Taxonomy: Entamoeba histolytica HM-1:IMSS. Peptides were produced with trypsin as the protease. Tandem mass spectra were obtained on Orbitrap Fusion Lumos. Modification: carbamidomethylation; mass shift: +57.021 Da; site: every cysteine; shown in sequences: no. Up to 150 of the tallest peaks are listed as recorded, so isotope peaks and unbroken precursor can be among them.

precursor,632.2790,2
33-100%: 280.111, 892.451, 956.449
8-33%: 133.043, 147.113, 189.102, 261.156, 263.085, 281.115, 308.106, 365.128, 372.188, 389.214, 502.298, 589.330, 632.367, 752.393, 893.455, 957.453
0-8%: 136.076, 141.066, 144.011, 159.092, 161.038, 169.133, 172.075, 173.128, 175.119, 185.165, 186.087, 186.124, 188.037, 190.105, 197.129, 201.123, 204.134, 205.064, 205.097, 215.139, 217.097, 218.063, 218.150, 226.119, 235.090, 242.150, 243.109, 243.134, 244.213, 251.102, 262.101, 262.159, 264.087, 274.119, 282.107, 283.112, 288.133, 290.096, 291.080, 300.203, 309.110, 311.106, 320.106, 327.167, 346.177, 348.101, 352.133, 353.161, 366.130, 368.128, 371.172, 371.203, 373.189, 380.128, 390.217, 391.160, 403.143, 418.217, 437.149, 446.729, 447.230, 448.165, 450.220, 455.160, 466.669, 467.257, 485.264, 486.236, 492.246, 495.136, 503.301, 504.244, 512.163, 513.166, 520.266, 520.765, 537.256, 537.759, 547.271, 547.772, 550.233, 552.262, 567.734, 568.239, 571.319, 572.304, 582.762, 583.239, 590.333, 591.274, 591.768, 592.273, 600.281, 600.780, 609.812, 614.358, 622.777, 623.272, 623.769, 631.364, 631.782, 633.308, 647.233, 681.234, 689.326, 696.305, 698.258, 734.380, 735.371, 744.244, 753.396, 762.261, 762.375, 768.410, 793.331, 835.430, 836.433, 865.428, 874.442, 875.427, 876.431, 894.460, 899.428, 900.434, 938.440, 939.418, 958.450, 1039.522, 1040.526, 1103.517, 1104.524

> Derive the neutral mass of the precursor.
In daltons, 1262.543, from (m/z − 1.00728) × 2.

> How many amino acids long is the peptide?
11 residues.

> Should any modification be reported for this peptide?
Yes, this peptide carries oxidation on M4.

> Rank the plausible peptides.
CFGM[Oxidation]YSLQGGK
Chance of being right: 0.99

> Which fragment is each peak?
* 147.113 = y1 +K
* 204.134 = y2 +G
* 261.156 = y3 +G
* 389.214 = y4 +Q
* 502.298 = y5 +L
* 589.330 = y6 +S
* 752.393 = y7 +Y
* 899.428 = y8 +M[Oxidation]
* 450.220 = y8^2
* 956.449 = y9 +G
* 1103.517 = y10 +F
* 552.262 = y10^2
* 308.106 = b2 +CF
* 365.128 = b3 +G
* 512.163 = b4 +M[Oxidation]
* 762.261 = b6 +YS
* 186.124 = y2-18
* 371.203 = y4-18
* 372.188 = y4-17
* 571.319 = y6-18
* 572.304 = y6-17
* 734.380 = y7-18
* 735.371 = y7-17
* 835.430 = y8-64
* 418.217 = y8-64^2
* 892.451 = y9-64
* 938.440 = y9-18
* 939.418 = y9-17
* 1039.522 = y10-64
* 520.266 = y10-64^2
* 290.096 = b2-18
* 448.165 = b4-64
* 698.258 = b6-64
* 744.244 = b6-18
* 133.043 = a1
* 280.111 = a2
* 600.281 = prec-64^2
* 623.272 = prec-18^2
* 173.128 = int SL-28
* 186.087 = int QG
* 201.123 = int SL
* 205.064 = int GM[Oxidation]
* 205.097 = int FG
* 242.150 = int LQ
* 243.109 = int QGG
* 251.102 = int YS
* 283.112 = int M[Oxidation]Y-28
* 311.106 = int M[Oxidation]Y
* 352.133 = int FGM[Oxidation]
* 368.128 = int GM[Oxidation]Y
* 455.160 = int GM[Oxidation]YS
* 492.246 = int YSLQ
* 136.076 = Y immonium
* 262.159 = y3+i
* 281.115 = a2+i
* 309.110 = b2+i
* 366.130 = b3+i
* 373.189 = y4-17+i
* 390.217 = y4+i
* 503.301 = y5+i
* 513.166 = b4+i
* 520.765 = y10-64^2+i
* 590.333 = y6+i
* 600.780 = prec-64^2+i
* 623.769 = prec-18^2+i
* 753.396 = y7+i
* 836.433 = y8-64+i
* 893.455 = y9-64+i
* 894.460 = y9-64+2i
* 900.434 = y8+i
* 957.453 = y9+i
* 958.450 = y9+2i
* 1040.526 = y10-64+i
* 1104.524 = y10+i

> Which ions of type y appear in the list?
y1, y2, y3, y4, y5, y6, y7, y8, y9 and y10.

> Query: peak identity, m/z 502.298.
m/z 502.298 is due to y5, that is, the last 5 residues (LQGGK), charge 1+.